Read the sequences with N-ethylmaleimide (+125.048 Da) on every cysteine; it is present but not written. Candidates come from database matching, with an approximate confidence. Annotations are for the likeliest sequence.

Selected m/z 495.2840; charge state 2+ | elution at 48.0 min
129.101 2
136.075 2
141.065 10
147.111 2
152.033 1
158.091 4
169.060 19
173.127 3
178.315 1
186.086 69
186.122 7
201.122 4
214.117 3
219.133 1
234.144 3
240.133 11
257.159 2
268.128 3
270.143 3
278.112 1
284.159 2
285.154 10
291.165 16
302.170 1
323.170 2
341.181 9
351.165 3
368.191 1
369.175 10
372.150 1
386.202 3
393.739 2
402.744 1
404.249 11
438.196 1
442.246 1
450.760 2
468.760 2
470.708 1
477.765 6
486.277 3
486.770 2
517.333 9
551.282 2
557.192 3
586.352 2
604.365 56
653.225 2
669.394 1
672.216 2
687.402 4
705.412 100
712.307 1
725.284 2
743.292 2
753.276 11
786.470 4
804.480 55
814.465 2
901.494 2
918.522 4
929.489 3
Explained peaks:
ion	m/z
y1-H2O	129.101
y1	147.111
a2	158.091
b2-NH3	169.060
internal VT-CO	173.127
b2	186.086
internal NV-CO	186.122
internal VT	201.122
internal NV	214.117
y2	234.144
a3	257.159
b3-NH3	268.128
internal TSL-H2O	284.159
b3	285.154
y3	291.165
internal TSL	302.170
b4-H2O	368.191
b4-NH3	369.175
b4	386.202
y8-H2O²⁺	393.739
y8²⁺	402.744
y4	404.249
y9-H2O²⁺	450.760
p-H2O²⁺	486.277
p-NH3²⁺	486.770
y5	517.333
y6-H2O	586.352
y6	604.365
y7-H2O	687.402
y7	705.412
y8-H2O	786.470
y8	804.480
y9-NH3	901.494
y9	918.522
ID: ANVTSLLGSK
Est. probability: 99%
PTMs: none | Theoretical neutral mass: 988.5553 Da | Cleavages seen: 9 of 9 | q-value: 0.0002 | Measured neutral mass: 988.553 Da | Order taken from the database: none

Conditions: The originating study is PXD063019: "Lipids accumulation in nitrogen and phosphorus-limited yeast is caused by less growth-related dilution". Species listed for the study: Yarrowia lipolytica and Rhodotorula toruloides. Experimental condition: strain: IFO0880; material: cells; method: label-free data-dependent acquisition, Orbitrap Fusion Lumos. Cleaved with trypsin. MS/MS fragmentation: HCD.